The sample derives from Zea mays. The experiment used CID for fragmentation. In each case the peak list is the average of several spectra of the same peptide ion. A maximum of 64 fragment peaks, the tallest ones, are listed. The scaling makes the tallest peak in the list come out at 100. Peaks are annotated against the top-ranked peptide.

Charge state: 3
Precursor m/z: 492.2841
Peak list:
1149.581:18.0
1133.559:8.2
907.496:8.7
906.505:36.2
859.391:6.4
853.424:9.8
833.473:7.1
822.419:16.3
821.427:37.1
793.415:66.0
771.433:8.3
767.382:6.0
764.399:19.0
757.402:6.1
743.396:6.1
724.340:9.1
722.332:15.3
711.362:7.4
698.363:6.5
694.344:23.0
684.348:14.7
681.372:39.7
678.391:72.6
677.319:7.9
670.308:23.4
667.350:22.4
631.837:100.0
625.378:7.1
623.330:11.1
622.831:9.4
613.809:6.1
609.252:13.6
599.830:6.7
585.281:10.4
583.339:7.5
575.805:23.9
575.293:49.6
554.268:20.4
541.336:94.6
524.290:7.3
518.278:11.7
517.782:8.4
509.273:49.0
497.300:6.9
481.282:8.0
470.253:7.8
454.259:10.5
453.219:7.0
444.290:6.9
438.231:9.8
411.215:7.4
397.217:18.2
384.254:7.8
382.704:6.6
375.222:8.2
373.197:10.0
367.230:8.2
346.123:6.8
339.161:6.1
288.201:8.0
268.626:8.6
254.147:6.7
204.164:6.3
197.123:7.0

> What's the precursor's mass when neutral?
Taking the proton mass 1.00728 off the m/z and then multiplying by 3 gives 1473.830 Da.

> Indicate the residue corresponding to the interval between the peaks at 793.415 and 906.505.
The separation is 113.090, consistent with leucine or isoleucine (L/I) at residue mass 113.084.

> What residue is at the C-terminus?
Arginine (R).

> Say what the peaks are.
* 254.15 = internal-PGV
* 288.20 = y2
* 367.23 = internal-PGVI
* 397.22 = y7²⁺
* 444.29 = y4
* 470.25 = internal-LDQL
* 509.27 = y9-NH3²⁺
* 517.78 = y9²⁺
* 541.34 = y5
* 575.29 = y10²⁺
* 622.83 = y11-H2O²⁺
* 623.33 = y11-NH3²⁺
* 631.84 = y11²⁺
* 678.39 = y6
* 681.37 = y12²⁺
* 793.42 = y7
* 906.51 = y8
* 907.50 = y8 isotope
* 1149.58 = y10

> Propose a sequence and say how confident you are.
#1 IVLDQLDHPGVIR	0.99